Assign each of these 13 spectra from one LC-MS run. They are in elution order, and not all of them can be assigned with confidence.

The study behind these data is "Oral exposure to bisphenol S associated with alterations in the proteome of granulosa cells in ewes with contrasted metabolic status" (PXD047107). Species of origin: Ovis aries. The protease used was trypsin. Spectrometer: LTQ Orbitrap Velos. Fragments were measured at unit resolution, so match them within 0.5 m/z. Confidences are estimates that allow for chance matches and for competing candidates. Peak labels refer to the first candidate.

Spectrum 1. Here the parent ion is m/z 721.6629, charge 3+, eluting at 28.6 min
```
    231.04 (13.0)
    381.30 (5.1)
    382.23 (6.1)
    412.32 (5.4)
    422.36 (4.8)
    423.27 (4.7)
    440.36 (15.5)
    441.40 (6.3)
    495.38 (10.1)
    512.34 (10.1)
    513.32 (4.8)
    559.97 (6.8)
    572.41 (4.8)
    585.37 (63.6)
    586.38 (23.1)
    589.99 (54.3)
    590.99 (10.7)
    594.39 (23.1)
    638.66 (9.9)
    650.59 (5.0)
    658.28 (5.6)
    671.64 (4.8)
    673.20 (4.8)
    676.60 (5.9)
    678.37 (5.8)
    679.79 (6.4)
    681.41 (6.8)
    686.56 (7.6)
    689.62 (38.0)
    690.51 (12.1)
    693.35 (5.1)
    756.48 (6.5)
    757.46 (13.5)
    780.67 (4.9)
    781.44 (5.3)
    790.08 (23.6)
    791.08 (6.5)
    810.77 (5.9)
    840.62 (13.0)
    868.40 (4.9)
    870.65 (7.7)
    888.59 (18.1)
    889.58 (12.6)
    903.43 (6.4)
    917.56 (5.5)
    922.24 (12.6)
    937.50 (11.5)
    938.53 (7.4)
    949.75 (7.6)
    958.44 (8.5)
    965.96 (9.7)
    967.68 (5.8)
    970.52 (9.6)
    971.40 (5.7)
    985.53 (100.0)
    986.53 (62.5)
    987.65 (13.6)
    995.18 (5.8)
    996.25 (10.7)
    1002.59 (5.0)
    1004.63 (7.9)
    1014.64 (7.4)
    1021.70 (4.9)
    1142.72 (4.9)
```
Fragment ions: y5 at 585.37; y7 at 757.46; y11++ at 589.99; b2 at 231.04; b9 at 985.53; b15++ at 790.08; b19++ at 995.18; y3-H2O at 381.30; y3-NH3 at 382.23; y5 13C at 586.38; b9 13C at 986.53
Suggested sequence: MVLENFGGDGHARGDSVSHR and a sodium ion in place of a proton (+21.982 Da), position not fixed by the fragments
Estimated confidence: 0.40
Neutral mass: 2161.967 Da

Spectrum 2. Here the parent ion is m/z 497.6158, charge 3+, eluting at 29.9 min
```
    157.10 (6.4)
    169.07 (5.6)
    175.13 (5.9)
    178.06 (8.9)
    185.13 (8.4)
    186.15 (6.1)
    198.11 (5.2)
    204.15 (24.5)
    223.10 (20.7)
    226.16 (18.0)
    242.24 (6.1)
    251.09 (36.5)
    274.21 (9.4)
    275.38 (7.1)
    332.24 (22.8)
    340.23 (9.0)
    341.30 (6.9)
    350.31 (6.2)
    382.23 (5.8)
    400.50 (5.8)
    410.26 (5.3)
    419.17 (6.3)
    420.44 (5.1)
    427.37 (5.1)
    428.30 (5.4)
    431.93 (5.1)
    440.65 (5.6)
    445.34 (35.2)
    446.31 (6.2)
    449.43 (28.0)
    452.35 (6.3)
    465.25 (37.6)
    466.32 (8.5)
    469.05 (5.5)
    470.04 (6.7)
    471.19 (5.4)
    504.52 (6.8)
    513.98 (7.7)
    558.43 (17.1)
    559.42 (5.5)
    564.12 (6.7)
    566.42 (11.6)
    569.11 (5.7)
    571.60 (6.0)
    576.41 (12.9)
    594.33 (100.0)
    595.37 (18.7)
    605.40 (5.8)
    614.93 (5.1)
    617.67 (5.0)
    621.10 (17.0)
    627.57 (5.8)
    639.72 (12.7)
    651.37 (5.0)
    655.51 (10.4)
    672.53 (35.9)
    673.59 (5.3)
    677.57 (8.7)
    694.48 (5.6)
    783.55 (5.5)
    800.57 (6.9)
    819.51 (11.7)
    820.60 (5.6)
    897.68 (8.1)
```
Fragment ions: y1 at 204.15; y2 at 332.24; y3 at 445.34; y4 at 558.43; y5 at 672.53; y6 at 800.57; y7 at 897.68; y7++ at 449.43; y8++ at 513.98; y10++ at 621.10; y11++ at 677.57; b2 at 251.09; b3 at 350.31; b4 at 465.25; b5 at 594.33; b7 at 819.51; b7++ at 410.26; y3-H2O at 427.37; y3-NH3 at 428.30; y5-NH3 at 655.51; y6-NH3 at 783.55; a2 or y3++ at 223.10; y3 13C at 446.31; b4 13C at 466.32; y4 13C at 559.42; b5 13C at 595.37; y5 13C at 673.59; b7 13C at 820.60
Suggested sequence: HLVDEPQNLIKK[+57.0215]
Estimated confidence: 0.40
Could also be: HLVDEPQNLIK[+57.0215]K, 0.35
Neutral mass: 1489.826 Da

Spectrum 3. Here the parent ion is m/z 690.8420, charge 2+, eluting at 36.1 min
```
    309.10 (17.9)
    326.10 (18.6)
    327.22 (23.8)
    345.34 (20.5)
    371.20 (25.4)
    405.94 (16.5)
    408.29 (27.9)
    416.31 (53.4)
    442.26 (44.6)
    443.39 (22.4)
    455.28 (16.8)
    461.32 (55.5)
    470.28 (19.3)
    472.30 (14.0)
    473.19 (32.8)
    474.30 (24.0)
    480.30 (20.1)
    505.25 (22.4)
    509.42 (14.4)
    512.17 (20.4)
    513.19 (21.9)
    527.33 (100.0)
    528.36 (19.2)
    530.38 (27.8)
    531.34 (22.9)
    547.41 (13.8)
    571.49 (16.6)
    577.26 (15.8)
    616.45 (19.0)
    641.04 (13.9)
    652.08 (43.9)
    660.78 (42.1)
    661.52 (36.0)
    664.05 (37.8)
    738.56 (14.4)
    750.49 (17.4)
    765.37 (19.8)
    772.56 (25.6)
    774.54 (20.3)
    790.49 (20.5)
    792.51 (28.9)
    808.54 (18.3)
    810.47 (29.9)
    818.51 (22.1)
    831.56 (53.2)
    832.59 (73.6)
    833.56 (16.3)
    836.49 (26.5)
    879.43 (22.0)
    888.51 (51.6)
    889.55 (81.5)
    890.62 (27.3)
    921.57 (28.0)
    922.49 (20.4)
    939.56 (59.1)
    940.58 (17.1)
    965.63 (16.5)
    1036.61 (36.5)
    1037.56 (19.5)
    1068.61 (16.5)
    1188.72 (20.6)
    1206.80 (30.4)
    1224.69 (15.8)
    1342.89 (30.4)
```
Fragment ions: none made
Suggested sequence: unknown
Neutral mass: 1379.669 Da

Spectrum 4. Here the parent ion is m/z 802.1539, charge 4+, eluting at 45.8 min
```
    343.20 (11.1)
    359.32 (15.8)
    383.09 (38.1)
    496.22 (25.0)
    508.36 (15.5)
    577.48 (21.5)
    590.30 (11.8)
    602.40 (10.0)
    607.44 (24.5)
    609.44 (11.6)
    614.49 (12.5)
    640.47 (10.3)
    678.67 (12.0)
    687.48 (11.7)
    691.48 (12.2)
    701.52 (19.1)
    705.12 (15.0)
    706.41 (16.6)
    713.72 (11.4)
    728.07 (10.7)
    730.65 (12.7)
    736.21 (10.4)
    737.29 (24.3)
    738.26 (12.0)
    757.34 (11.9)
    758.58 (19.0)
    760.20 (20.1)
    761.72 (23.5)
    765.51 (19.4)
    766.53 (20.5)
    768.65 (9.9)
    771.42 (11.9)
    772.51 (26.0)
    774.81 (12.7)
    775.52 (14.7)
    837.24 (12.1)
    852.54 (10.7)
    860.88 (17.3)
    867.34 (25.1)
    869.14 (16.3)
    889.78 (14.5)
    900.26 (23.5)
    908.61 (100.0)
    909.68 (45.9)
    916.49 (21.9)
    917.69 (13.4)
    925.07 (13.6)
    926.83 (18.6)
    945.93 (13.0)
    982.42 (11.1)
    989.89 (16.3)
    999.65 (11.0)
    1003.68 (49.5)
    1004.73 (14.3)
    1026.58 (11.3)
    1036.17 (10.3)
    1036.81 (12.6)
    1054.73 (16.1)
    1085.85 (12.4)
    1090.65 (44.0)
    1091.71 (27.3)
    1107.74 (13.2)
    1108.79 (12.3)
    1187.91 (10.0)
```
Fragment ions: y3 at 359.32; y5 at 602.40; y6 at 701.52; y7 at 772.51; y9 at 916.49; y10 at 1003.68; y11 at 1090.65; b5 at 508.36; b6 at 607.44; b14++ at 760.20; y17-H2O++ at 908.61; y11 13C at 1091.71
Suggested sequence: ASLVHVGSRPHTEFPFSQHSSGSAVQDAIR isolated at M+1
Estimated confidence: 0.95
Calculated monoisotopic mass: 3203.5861 Da
Bond coverage: 10 of 29
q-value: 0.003
From protein: von Willebrand factor A domain-containing protein 1 (JEQ12_003822, A0A6P7ENN4)
Neutral mass: 3204.586 Da (M+1 peak)

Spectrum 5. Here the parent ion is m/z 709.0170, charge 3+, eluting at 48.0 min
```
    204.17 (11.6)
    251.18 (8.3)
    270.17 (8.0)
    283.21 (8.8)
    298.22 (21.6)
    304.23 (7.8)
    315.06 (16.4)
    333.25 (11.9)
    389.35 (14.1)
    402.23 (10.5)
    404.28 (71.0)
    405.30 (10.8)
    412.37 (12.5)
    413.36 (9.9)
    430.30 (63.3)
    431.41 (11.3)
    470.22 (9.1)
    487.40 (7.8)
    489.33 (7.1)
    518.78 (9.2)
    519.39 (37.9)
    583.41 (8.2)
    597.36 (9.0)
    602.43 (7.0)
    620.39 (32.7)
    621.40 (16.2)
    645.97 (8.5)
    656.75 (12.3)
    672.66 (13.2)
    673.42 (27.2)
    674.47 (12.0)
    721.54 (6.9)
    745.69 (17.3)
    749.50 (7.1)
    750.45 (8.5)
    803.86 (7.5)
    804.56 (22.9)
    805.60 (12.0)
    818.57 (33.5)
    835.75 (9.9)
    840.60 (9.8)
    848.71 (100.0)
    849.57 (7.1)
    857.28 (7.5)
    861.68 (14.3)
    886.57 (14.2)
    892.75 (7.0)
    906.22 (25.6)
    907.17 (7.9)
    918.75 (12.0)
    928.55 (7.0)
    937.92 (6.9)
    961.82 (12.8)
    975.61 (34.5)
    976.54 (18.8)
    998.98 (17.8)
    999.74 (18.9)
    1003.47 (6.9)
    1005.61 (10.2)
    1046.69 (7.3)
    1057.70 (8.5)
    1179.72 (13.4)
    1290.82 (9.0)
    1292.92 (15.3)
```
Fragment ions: y2 at 204.17; y3 at 333.25; y4 at 404.28; y5 at 519.39; y6 at 620.39; y8 at 804.56; y10 at 975.61; y12 at 1179.72; y16++ at 848.71; y17++ at 906.22; y18++ at 998.98; b3 at 430.30; b6 at 818.57; b15++ at 861.68; b17++ at 961.82; y6-H2O at 602.43; b2-NH3 at 298.22; b3-H2O at 412.37; b7-H2O at 928.55; b5-NH3 or y7-H2O at 673.42; y4 13C at 405.30; b3 13C at 431.41; y6 13C at 621.40; y8 13C at 805.60; y10 13C at 976.54
Suggested sequence: KWDPYKQGFGNIATN[+0.9840]AEGK
Estimated confidence: 0.98
Calculated monoisotopic mass: 2124.0276 Da
Bond coverage: 12 of 18
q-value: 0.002
Neutral mass: 2124.029 Da

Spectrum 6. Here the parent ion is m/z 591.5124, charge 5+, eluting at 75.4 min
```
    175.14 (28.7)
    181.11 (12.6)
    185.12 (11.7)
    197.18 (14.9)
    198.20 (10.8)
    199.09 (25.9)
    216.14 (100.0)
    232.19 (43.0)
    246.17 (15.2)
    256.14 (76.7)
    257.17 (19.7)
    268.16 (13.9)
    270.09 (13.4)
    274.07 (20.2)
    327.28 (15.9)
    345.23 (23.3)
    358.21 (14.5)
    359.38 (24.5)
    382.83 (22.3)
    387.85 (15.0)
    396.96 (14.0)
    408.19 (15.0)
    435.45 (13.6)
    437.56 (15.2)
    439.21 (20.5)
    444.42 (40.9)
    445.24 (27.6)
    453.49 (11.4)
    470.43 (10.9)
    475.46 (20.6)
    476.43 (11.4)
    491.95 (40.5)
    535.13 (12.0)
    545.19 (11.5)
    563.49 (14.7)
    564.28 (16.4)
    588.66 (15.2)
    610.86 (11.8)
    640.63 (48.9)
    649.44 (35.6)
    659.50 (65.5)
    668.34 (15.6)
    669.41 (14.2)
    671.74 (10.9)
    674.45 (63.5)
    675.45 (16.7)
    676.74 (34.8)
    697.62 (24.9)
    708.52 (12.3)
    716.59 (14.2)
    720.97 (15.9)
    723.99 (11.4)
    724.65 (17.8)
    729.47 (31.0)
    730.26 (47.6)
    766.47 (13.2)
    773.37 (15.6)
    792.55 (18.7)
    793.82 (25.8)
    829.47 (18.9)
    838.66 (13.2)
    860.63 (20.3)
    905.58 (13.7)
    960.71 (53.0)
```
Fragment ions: y1 at 175.14; y2 at 232.19; y8 at 829.47; b2 at 216.14; b7++ at 396.96; b8 at 905.58; b8++ at 453.49; b2-NH3 at 199.09; y9 or b18-NH3++ at 960.71
Suggested sequence: SQPHDNIIISPH[+57.0215]GIASVLGMLQLGADGR
Estimated confidence: 0.15
Could also be: SQPHDNIIISPHGIASVLGM[+57.0215]LQLGADGR, 0.15
Neutral mass: 2952.526 Da

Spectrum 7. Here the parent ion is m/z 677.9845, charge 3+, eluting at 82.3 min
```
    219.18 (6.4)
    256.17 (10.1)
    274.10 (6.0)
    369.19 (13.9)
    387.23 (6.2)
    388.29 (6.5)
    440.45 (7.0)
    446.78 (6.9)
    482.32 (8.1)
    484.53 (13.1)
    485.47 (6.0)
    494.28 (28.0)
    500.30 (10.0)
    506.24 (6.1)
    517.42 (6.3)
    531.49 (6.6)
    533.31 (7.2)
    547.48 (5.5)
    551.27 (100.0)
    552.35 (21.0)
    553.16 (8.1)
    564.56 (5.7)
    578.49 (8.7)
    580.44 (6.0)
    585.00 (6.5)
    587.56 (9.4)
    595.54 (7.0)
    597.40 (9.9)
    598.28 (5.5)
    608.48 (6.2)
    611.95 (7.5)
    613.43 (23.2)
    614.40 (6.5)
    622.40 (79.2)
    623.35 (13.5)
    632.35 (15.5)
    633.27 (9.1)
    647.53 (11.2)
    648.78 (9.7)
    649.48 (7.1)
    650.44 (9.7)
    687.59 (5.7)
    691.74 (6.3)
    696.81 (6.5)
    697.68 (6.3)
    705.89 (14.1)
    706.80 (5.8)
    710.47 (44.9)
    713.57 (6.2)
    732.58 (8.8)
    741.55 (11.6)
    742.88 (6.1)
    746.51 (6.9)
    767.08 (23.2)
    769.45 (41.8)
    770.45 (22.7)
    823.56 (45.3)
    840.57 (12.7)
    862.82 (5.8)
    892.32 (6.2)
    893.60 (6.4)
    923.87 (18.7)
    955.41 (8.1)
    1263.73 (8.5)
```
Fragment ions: y3++ at 219.18; y4 at 494.28; y5 at 551.27; y6 at 622.40; y7 at 769.45; y8 at 840.57; y9 at 955.41; y13++ at 710.47; y14++ at 767.08; y15++ at 823.56; y17++ at 923.87; b3 at 274.10; b4 at 387.23; b5 at 500.30; b6 at 613.43; b12 at 1263.73; b12++ at 632.35; b13++ at 705.89; b14++ at 741.55; b3-H2O at 256.17; b4-H2O at 369.19; b5-H2O at 482.32; b14-H2O++ at 732.58; y5 13C at 552.35; b6 13C at 614.40; y6 13C at 623.35; y7 13C at 770.45
Suggested sequence: DASIILGQEQDAFAGGFDR plus a sodium ion in place of a proton (+21.982 Da), site not determined
Estimated confidence: 0.90
Neutral mass: 2030.932 Da

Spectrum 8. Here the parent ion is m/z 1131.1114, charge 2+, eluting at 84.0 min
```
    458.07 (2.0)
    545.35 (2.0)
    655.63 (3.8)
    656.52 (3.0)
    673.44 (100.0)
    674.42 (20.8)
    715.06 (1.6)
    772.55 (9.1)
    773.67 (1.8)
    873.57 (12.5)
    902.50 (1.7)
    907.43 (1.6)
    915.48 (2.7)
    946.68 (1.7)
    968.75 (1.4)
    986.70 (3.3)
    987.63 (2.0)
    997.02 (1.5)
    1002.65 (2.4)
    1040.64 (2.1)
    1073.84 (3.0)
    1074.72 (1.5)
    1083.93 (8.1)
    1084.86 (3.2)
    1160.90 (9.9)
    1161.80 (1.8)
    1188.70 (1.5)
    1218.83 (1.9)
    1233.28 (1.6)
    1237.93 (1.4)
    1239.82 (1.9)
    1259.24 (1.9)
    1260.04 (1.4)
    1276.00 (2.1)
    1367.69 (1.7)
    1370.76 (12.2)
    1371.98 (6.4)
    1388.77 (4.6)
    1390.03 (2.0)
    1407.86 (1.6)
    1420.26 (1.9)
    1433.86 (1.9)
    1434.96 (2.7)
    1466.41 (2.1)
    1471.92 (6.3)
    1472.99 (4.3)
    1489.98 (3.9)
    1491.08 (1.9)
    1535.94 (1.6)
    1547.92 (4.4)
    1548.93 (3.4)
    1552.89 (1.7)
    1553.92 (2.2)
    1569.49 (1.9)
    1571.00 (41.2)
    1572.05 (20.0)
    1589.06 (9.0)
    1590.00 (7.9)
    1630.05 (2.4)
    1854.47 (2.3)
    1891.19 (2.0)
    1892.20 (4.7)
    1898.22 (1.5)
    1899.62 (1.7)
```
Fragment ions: y6 at 673.44; y7 at 772.55; y8 at 873.57; y9 at 986.70; y11 at 1160.90; y15 at 1547.92; b8 at 915.48; b9 at 1002.65; b12 at 1276.00; b13 at 1388.77; b14 at 1489.98; b15 at 1589.06; y6-H2O at 655.63; y16-NH3 at 1630.05; b10-H2O at 1083.93; b13-H2O at 1370.76; b14-H2O at 1471.92; b15-H2O at 1571.00; y6 13C at 674.42; y7 13C at 773.67; y9 13C at 987.63; b10-H2O 13C at 1084.86; y11 13C at 1161.80; b14 13C at 1491.08; y15 13C at 1548.93; b15 13C at 1590.00
Suggested sequence: [+57.0215]-ISLPFVNSSVSSLTVPSSNIR
Estimated confidence: 0.65
Neutral mass: 2260.208 Da

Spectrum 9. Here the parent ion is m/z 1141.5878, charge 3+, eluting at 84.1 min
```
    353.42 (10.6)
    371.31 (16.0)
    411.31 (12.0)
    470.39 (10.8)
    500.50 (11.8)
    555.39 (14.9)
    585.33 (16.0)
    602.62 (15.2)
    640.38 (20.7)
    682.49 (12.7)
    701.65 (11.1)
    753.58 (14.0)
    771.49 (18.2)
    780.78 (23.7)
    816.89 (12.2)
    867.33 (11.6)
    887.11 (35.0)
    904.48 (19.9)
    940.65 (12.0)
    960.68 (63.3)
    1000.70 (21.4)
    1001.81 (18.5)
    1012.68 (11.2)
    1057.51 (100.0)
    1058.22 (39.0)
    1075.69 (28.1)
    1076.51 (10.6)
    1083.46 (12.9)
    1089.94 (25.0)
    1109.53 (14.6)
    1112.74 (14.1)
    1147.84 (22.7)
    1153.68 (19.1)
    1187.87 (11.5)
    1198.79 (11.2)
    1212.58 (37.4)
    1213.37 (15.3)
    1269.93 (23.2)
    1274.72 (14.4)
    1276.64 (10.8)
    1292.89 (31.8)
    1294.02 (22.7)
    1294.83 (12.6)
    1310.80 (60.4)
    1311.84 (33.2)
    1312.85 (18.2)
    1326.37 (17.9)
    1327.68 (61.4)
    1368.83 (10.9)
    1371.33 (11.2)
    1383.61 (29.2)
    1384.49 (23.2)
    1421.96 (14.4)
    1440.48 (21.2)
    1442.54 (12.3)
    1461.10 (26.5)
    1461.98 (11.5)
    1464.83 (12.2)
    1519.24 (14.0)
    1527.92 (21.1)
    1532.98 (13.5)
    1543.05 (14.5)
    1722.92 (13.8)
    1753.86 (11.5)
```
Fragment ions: y5 at 602.62; y9 at 960.68; y10 at 1075.69; y12 at 1274.72; y14++ at 780.78; y16++ at 887.11; y20++ at 1057.51; y22++ at 1212.58; y23++ at 1269.93; y25++ at 1383.61; b4 at 371.31; b9 at 1000.70; b10 at 1147.84; b11 at 1310.80; b13 at 1464.83; y4-H2O at 470.39; b4-H2O at 353.42; b7-H2O at 753.58; y10 13C at 1076.51; b11 13C at 1311.84
Suggested sequence: ATVVC[+71.0371]LINDFYPGSVNVVWKADGSTINQNVK
Estimated confidence: 0.70
Neutral mass: 3421.742 Da

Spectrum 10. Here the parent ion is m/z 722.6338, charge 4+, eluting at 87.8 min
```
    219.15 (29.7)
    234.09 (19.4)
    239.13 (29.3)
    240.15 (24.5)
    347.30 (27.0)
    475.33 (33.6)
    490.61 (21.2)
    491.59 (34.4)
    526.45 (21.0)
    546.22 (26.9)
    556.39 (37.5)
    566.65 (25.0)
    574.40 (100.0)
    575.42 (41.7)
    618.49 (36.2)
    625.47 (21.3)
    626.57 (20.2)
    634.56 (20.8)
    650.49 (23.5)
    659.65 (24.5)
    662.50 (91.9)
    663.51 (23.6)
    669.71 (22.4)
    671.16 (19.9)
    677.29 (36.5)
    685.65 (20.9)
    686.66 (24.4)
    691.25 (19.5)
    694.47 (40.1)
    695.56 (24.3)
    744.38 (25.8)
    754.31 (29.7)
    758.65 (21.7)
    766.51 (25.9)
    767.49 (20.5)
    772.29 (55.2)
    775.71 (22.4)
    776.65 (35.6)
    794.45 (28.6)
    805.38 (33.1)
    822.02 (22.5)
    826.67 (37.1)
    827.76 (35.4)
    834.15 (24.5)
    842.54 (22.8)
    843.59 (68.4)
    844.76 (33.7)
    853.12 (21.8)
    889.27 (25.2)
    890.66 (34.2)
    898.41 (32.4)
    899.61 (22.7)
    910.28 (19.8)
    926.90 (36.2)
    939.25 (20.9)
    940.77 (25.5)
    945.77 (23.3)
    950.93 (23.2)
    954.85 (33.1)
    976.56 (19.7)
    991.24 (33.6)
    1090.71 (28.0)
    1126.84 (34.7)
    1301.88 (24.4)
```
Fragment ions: none made
Suggested sequence: not identified
Neutral mass: 2886.506 Da

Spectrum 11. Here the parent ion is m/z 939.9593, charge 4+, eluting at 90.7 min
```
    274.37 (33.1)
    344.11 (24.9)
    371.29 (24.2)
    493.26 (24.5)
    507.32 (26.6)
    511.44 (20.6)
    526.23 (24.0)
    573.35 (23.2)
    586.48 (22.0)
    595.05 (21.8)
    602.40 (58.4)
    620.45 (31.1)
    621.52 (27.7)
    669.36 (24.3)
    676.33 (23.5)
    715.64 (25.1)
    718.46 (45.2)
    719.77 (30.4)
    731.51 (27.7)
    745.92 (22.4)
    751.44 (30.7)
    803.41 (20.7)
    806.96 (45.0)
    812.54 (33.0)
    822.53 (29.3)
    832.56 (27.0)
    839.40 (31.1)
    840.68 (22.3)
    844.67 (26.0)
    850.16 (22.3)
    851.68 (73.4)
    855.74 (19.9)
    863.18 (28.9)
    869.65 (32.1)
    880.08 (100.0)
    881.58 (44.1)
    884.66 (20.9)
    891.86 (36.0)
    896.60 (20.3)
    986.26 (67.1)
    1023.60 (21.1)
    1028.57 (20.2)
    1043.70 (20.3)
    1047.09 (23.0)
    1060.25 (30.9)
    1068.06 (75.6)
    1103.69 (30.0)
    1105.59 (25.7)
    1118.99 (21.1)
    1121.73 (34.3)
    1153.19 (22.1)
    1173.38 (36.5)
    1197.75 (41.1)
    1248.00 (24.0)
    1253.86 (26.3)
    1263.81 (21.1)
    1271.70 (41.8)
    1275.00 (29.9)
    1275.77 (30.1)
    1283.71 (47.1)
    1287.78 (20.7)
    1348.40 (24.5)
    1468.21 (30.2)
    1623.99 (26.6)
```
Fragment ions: y4 at 511.44; y7 at 869.65; y10 at 1197.75; y15++ at 880.08; y17++ at 986.26; y18++ at 1068.06; y21++ at 1248.00; y21+++ at 832.56; y25++ at 1468.21; b6 at 620.45; b7 at 751.44; b8 at 822.53; b12 at 1263.81; b19++ at 1028.57; b6-H2O at 602.40; b23-H2O++ at 1271.70; a5 or y4-H2O at 493.26; y14++ or y7-H2O at 851.68; b29++ or b15 at 1623.99
Suggested sequence: FQSSAVMALQEAC[+57.0215]EAYLVGLFEDTNLC[+71.0371]AIHAKR
Estimated confidence: 0.35
Neutral mass: 3755.808 Da

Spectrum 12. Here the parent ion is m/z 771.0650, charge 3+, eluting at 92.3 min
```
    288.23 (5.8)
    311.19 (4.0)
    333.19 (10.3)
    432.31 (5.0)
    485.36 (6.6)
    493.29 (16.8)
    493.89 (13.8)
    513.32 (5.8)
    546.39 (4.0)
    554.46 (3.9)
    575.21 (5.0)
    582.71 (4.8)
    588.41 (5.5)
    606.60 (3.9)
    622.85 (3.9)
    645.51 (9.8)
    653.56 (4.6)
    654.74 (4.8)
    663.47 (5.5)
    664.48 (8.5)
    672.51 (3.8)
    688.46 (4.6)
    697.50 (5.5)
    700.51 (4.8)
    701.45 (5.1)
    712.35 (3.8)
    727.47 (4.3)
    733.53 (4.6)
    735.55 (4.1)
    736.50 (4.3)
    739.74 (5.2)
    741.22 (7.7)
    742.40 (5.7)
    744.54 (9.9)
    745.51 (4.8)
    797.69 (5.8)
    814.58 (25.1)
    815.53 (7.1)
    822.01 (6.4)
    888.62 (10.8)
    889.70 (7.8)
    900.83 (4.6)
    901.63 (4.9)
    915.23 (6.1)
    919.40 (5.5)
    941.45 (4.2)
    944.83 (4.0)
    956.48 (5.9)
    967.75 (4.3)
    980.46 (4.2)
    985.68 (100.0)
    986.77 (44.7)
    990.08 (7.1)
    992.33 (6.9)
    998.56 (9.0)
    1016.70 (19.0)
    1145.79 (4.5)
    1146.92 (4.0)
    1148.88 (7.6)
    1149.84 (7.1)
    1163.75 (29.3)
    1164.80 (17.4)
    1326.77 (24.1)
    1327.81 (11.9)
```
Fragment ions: y2 at 333.19; y3 at 432.31; y5 at 645.51; y6 at 744.54; y8 at 888.62; y9 at 985.68; y9++ at 493.29; y17++ at 992.33; b5 at 588.41; b6 at 701.45; b7 at 814.58; b8 at 901.63; b9 at 1016.70; b10 at 1163.75; b11 at 1326.77; b18++ at 990.08; y9-H2O at 967.75; b9-H2O at 998.56; y6 13C at 745.51; b7 13C at 815.53; y8 13C at 889.70; y9 13C at 986.77; b10 13C at 1164.80; b11 13C at 1327.81
Suggested sequence: [+57.0215]-ATVVC[+57.0215]LISDFYPGSVNVVWK
Estimated confidence: 0.70
Neutral mass: 2310.173 Da

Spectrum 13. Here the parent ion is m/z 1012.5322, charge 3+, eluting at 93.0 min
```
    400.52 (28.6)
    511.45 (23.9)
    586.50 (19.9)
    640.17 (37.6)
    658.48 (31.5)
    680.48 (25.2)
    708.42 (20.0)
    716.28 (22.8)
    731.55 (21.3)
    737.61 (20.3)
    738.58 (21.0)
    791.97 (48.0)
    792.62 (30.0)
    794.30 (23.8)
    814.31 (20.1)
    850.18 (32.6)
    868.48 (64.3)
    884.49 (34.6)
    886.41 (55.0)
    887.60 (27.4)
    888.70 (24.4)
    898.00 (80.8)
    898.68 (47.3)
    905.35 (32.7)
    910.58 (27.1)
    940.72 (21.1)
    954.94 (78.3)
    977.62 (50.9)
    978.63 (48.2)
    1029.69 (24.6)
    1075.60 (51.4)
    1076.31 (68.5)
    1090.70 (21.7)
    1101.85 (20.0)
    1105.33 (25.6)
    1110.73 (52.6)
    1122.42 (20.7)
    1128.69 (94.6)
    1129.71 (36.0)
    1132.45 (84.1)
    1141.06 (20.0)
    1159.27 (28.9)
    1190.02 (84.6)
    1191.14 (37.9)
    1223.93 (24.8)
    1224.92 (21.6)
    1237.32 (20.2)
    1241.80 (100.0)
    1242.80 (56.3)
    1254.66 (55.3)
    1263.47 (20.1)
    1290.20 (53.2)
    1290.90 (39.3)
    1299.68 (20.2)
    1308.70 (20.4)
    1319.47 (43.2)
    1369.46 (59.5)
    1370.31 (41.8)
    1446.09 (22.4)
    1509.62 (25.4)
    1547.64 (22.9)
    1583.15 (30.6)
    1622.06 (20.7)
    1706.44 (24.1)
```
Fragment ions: y4 at 400.52; y15 at 1583.15; y15++ at 791.97; y17++ at 898.00; y18++ at 954.94; y20++ at 1075.60; y21++ at 1132.45; y22++ at 1190.02; y23++ at 1254.66; b7 at 658.48; b9 at 886.41; b11 at 1128.69; b12 at 1241.80; b23++ at 1159.27; b24++ at 1237.32; b6-H2O at 511.45; b9-H2O at 868.48; y10-H2O or b20-H2O++ at 1029.69; b9 13C at 887.60; b11 13C at 1129.71; b12 13C at 1242.80
Suggested sequence: GIETGAEDLEILPN[+0.9840]GLAFFSAGLRYPGVK
Estimated confidence: 0.85
Calculated monoisotopic mass: 3034.5652 Da
Bond coverage: 10 of 28
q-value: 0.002
Neutral mass: 3034.575 Da